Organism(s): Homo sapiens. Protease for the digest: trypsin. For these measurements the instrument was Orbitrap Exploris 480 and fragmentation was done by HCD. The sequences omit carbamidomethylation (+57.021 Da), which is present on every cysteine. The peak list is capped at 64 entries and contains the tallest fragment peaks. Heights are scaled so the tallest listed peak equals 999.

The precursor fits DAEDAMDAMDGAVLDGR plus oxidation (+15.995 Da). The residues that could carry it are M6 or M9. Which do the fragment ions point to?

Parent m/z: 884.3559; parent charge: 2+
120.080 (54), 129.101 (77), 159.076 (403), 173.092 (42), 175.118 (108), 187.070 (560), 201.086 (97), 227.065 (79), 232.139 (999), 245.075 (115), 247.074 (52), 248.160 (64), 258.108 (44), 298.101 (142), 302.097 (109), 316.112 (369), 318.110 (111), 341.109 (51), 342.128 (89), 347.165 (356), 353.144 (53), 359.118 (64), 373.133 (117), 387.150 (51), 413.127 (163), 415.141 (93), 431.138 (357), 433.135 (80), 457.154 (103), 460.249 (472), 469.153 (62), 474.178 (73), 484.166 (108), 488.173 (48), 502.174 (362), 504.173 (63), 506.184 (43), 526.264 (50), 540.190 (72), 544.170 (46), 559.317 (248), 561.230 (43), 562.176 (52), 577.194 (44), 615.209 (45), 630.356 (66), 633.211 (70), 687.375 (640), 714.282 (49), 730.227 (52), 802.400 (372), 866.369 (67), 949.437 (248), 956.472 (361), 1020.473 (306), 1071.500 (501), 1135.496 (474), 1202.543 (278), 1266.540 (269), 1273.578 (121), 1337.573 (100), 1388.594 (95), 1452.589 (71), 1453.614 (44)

Placement on M9 fits y9 at 949.437, y10 at 1020.473 and y11 at 1135.496; placement on M6 does not. The residue carrying it is M9: DAEDAMDAM(ox)DGAVLDGR.

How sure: 99%
Assignments:
159.076,a2
173.092,internal-AE-CO
175.118,y1
187.070,b2
201.086,internal-AE
227.065,internal-ED-H2O
232.139,y2
245.075,internal-ED
247.074,internal-MD
298.101,b3-H2O
316.112,b3
318.110,internal-DAM
347.165,y3
387.150,internal-AEDA
413.127,b4-H2O
431.138,b4
433.135,internal-DAMD
460.249,y4
474.178,a5
484.166,b5-H2O
502.174,b5
559.317,y5
615.209,b6-H2O
630.356,y6
633.211,b6
687.375,y7
730.227,b7-H2O
802.400,y8
949.437,y9
956.472,y10-CH4SO
1020.473,y10
1071.500,y11-CH4SO
1135.496,y11
1202.543,y12-CH4SO
1266.540,y12
1273.578,y13-CH4SO
1337.573,y13
1388.594,y14-CH4SO
1452.589,y14